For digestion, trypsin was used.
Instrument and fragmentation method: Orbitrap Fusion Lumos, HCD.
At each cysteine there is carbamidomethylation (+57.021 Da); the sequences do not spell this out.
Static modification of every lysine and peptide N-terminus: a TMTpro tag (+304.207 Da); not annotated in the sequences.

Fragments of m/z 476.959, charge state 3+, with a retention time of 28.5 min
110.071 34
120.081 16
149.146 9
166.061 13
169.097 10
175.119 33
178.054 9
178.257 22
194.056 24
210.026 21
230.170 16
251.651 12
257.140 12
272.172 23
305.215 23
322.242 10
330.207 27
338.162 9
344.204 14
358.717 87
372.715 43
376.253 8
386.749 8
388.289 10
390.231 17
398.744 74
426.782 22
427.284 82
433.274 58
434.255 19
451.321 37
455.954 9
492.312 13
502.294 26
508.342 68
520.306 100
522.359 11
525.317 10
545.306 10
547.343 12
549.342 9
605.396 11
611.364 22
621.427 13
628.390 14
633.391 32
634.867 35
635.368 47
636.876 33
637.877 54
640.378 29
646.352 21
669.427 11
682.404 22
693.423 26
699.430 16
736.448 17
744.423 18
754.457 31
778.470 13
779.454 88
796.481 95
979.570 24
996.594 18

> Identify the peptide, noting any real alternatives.
1. QSLPASIRPR (confidence 0.99)

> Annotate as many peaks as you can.
175.119 → y1+
272.172 → y2+
305.215 → tag ion
390.231 → y7-NH3++
398.744 → y7++
433.274 → b1+
492.312 → a2+
502.294 → b2-H2O+
520.306 → b2+
525.317 → int PASIR
605.396 → a3+
611.364 → y5-NH3+
628.390 → y5+
633.391 → b3+
682.404 → y6-NH3+
699.430 → y6+
778.470 → y7-H2O+
779.454 → y7-NH3+
796.481 → y7+
979.570 → y9-NH3+
996.594 → y9+